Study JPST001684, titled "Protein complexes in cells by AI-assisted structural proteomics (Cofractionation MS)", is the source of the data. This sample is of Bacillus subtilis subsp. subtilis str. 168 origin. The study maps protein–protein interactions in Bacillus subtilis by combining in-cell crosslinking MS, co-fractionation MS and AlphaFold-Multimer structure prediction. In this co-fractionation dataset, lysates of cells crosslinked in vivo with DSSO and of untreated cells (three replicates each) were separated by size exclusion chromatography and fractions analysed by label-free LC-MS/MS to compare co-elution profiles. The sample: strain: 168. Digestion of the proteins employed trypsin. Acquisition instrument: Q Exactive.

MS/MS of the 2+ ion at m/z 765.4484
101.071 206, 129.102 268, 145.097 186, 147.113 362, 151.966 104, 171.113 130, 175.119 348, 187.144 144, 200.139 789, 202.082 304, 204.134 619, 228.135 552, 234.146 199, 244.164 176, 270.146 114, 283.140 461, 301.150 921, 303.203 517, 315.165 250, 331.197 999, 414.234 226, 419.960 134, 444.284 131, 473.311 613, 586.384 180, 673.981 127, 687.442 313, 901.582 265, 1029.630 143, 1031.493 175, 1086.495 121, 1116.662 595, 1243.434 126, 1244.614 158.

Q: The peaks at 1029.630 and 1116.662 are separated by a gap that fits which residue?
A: Spacing 87.032 -> serine (S), residue mass 87.032.

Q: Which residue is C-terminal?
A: Lysine, written K.

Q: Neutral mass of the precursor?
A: The m/z less the proton mass (1.00728), all multiplied by 2, is 1528.882 Da.

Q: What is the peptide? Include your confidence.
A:
1) VSNLSQTITIGLVGK - very strong

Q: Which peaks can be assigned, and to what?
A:
301.150 b3
200.139 NL-CO internal
204.134 y2
473.311 y5
1116.662 y11
228.135 NL internal
303.203 y3
283.140 b3-H2O
147.113 y1
687.442 y7
202.082 SN internal
129.102 y1-H2O
315.165 SNL internal
414.234 b4
101.071 imm Q
1029.630 y10
171.113 IG internal

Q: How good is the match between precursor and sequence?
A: Against the calculated m/z of 765.4485, the error is -0.1 ppm.

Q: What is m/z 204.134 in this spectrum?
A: m/z 204.134 represents y2, namely the last 2 residues (GK), charge 1+.

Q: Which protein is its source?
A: CTP synthase (pyrG, P13242), residues 284 to 298.